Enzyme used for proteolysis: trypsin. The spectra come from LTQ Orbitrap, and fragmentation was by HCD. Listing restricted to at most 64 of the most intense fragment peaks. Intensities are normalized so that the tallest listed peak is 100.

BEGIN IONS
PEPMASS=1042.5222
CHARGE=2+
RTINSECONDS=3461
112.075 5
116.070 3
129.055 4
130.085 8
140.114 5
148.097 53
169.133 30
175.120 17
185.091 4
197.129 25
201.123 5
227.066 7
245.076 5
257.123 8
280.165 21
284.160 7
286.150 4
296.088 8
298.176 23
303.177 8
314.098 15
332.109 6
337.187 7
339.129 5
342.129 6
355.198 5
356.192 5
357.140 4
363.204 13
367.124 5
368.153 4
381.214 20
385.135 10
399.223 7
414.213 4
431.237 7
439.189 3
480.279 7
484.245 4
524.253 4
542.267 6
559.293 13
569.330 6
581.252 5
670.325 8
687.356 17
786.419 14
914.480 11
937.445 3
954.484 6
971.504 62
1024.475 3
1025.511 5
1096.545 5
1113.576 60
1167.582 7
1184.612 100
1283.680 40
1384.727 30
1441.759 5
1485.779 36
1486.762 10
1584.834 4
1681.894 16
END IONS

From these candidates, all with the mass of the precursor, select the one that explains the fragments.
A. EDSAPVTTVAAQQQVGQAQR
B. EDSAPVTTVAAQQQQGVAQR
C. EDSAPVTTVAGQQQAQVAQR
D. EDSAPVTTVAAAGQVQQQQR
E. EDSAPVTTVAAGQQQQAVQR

Candidate D, EDSAPVTTVAAAGQVQQQQR. Ion types: b and y; matched: 14 for A, 13 for B, 11 for C, 17 for D and 11 for E.

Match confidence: 0.99
Peak identities: int. PV-CO 169.13; y1 175.12; int. PV 197.13; int. VT 201.12; b2-H2O 227.07; b2 245.08; int. QQ 257.12; int. PVT-H2O 280.17; y2-NH3 286.15; int. PVT 298.18; y2 303.18; b3-H2O 314.10; b3 332.11; int. SAPV 355.20; int. QVQ 356.19; b4-H2O 385.14; int. PVTT 399.22; y3-NH3 414.21; y3 431.24; y4-NH3 542.27; y4 559.29; int. PVTTVA 569.33; b6-H2O 581.25; y5-NH3 670.33; y5 687.36; y6 786.42; y7 914.48; y8-NH3 954.48; y8 971.50; y9-NH3 1025.51; y10-NH3 1096.55; y10 1113.58; y11-NH3 1167.58; y11 1184.61; y12 1283.68; y13 1384.73; y14 1485.78; y15 1584.83; y16 1681.89